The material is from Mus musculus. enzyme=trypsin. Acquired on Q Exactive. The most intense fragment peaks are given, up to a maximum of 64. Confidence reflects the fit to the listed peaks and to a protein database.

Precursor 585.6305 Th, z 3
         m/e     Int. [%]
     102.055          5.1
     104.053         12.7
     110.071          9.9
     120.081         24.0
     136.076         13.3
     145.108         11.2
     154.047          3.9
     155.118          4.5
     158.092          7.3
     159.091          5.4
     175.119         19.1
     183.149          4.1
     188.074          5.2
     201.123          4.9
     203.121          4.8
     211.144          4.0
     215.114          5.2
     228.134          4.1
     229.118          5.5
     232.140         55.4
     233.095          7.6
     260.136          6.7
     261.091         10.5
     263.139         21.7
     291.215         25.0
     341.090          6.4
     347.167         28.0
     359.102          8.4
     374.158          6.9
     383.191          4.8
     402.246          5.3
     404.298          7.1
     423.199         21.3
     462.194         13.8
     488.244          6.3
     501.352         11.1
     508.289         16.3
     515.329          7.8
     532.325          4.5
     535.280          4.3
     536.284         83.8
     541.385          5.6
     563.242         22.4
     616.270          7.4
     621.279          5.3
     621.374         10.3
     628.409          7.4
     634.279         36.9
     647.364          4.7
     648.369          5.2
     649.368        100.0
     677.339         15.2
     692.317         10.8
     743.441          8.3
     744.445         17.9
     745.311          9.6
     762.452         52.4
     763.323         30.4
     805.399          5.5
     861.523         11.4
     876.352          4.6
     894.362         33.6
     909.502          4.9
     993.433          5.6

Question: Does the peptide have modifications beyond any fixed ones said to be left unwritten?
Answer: Yes (an iTRAQ 4-plex tag on the N-terminus).

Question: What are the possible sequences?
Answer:
1. (+144.10)-DYLLLVMEATDDGR: 99%

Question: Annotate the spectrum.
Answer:
| m/z | ion |
|---|---|
| 102.055 | Imm-E |
| 104.053 | Imm-M |
| 136.076 | Imm-Y |
| 145.108 | tag ion |
| 158.092 | y(1)-NH3 |
| 175.119 | y(1) |
| 215.114 | y(2)-NH3 |
| 232.140 | y(2) |
| 233.095 | ME-CO internal |
| 260.136 | b(1) |
| 261.091 | ME internal |
| 347.167 | y(3) |
| 423.199 | b(2) |
| 462.194 | y(4) |
| 508.289 | a(3) |
| 536.284 | b(3) |
| 563.242 | y(5) |
| 616.270 | y(6)-H2O |
| 621.374 | a(4) |
| 634.279 | y(6) |
| 649.368 | b(4) |
| 744.445 | b(5)-H2O |
| 745.311 | y(7)-H2O |
| 762.452 | b(5) |
| 763.323 | y(7) |
| 861.523 | b(6) |
| 876.352 | y(8)-H2O |
| 894.362 | y(8) |
| 993.433 | y(9) |

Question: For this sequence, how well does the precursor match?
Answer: The deviation from the calculated m/z of 585.6299 is +1.0 ppm.

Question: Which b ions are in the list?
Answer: b1, b2, b3, b4, b5 and b6.